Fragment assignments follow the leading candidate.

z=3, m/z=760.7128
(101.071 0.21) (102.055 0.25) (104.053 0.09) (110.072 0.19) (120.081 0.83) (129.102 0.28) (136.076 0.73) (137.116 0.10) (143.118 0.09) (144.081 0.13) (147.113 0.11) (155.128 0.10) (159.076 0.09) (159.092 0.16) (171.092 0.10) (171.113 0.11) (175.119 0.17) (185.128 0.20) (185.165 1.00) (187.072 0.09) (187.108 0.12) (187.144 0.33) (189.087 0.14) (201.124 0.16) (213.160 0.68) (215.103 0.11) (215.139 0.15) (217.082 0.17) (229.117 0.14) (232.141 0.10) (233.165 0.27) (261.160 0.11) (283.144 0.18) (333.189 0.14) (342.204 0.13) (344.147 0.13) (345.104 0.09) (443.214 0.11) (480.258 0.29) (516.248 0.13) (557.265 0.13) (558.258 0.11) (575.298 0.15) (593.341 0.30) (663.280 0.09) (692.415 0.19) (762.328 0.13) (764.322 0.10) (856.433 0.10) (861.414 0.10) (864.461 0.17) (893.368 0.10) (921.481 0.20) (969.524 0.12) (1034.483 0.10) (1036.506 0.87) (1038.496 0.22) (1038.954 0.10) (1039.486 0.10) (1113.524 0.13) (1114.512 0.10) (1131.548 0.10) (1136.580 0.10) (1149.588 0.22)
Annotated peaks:
175.119 → y1
232.141 → y2
333.189 → y3
480.258 → y4
593.341 → y5
692.415 → y6
864.461 → y8
921.481 → y9
1036.506 → y10
1149.588 → y11
575.298 → y11^2
1034.483 → y19^2
213.160 → b2
342.204 → b3
1131.548 → b10
1113.524 → b10-H2O
1114.512 → b10-NH3
557.265 → b10-H2O^2
185.165 → a2
159.076 → int TG
187.108 → int DV-CO
187.144 → int TL-CO
201.124 → int VE-CO
215.103 → int DV
215.139 → int TL
229.117 → int VE
233.165 → int LF-CO
261.160 → int LF
345.104 → int DGGD
102.055 → immonium E
104.053 → immonium M
120.081 → immonium F
Proposed peptide: IVEMKDENATLDGGDVLFTGR
Match probability: 99%
Molecular formula: C97H158N26O35S
Monoisotopic mass: 2279.1104 Da
Backbone bonds with an ion: 12 of 20
Organism: Homo sapiens

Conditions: Sample organism: Homo sapiens. FFPE tissue protein extraction, Super-SILAC spike-in standard, FASP digestion, SAX fractionation into 6 fractions, LC-MS/MS on Q Exactive. Experimental condition: material: prostate tissue (FFPE); method: Super-SILAC spike-in, Q Exactive; extract: whole cell protein extract, FASP, SAX fractionated. Fragmented using HCD.